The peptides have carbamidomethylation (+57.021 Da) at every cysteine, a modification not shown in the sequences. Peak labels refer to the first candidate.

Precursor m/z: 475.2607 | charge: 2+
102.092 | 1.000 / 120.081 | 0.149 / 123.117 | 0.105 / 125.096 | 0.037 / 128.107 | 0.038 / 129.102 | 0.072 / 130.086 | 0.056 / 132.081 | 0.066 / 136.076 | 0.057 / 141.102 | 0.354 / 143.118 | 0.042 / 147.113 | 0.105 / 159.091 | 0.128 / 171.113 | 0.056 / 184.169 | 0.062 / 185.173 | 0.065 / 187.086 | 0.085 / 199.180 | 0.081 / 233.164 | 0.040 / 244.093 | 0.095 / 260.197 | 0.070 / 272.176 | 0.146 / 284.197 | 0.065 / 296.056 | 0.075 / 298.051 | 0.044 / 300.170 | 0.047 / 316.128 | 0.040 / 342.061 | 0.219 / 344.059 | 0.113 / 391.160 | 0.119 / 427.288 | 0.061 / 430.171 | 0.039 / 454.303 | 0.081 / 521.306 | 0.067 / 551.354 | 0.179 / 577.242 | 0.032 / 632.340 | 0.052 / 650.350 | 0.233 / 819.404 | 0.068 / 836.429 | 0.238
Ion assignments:
mz,ion
147.113,y1
260.197,y2
521.306,y4
650.350,y5
836.429,y6
300.170,b2
129.102,y1-H2O
130.086,y1-NH3
632.340,y5-H2O
819.404,y6-NH3
272.176,a2
391.160,int. ENF
430.171,int. WEN
577.242,int. WENF
120.081,imm(F)
159.091,imm(W)
Peptide: LWENFIK
Reliability: confident, 99%
Modified residues: none; Chemical formula: C47H68N10O11; Monoisotopic mass: 948.5069 Da; Precursor error: -0.1 ppm; Backbone bonds with an ion: 5 of 6; Source protein: Cystatin C (amyloid angiopathy and cerebral hemorrhage) (cst3, B8A4C9); Taxon: Danio rerio; Observed mass: 948.507 Da

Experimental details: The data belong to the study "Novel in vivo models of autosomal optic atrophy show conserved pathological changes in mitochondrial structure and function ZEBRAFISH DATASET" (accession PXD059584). The analysed material came from Danio rerio. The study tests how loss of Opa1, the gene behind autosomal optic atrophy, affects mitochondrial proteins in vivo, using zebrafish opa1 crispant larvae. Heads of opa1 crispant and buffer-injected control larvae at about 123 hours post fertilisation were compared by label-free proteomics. Recorded for this sample: material: larval heads. Cleavage enzyme: trypsin. Which instrument? Q Exactive. Peaks come from MaxQuant's processed lists, in which most multiply charged fragments are given as 1+.